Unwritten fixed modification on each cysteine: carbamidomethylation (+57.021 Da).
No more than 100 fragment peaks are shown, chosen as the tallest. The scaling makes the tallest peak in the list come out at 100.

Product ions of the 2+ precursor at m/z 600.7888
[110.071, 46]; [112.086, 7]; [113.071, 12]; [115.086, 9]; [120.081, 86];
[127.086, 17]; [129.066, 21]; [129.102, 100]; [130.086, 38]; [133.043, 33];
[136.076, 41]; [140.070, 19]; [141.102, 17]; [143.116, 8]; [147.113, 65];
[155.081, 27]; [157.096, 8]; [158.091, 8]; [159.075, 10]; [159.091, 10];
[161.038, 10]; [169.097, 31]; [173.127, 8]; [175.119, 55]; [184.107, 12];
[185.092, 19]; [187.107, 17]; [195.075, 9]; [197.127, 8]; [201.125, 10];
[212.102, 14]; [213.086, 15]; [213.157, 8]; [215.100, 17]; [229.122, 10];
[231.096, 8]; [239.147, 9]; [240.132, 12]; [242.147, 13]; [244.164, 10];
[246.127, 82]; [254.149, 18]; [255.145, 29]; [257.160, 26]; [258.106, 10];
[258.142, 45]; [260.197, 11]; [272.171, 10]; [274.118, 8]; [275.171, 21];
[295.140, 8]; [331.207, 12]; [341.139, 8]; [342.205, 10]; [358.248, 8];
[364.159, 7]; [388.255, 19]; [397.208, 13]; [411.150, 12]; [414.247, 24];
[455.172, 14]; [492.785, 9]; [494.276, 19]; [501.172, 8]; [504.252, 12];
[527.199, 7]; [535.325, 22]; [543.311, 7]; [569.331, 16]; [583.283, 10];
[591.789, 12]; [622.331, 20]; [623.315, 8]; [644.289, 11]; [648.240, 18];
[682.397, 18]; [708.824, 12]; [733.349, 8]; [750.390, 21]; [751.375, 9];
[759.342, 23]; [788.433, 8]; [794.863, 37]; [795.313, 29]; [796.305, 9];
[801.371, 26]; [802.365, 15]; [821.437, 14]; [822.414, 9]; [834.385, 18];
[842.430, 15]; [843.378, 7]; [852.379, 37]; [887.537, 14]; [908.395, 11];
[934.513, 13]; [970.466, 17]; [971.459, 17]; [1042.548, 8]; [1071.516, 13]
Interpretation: QTECFFLQK
Reliability: 99%
Alternative assignments: none found
Molecular formula: C54H81N13O16S; Theoretical neutral mass: 1199.5645 Da; Mass error: -1.2 ppm; Share of listed intensity explained: 34%; Bonds covered: 7 of 8; Organism: Mus musculus; Observed mass: 1199.563 Da
Ions assigned: 129.102 -> y1-18 | 120.081 -> imm. F | 147.113 -> y1 | 258.142 -> y2-17 | 130.086 -> y1-17 | 133.043 -> imm. C(cam) | 795.313 -> b6-18 | 257.160 -> y2-18 | 535.325 -> y4 | 275.171 -> y2 | 388.255 -> y3 | 682.397 -> y5 | 648.240 -> b5-18 | 971.459 -> y7 | 213.086 -> b2-17 | 842.430 -> y6 | 212.102 -> b2-18 | 455.172 -> CFF internal | 591.789 -> precursor-18^2 | 908.395 -> b7-18 | 796.305 -> b6-17 | 501.172 -> b4-18

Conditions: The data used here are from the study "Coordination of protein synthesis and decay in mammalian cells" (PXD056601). Species sampled: Mus musculus. The sample was digested using trypsin. Peptides were fragmented with HCD and the spectra were recorded on Orbitrap Exploris 480.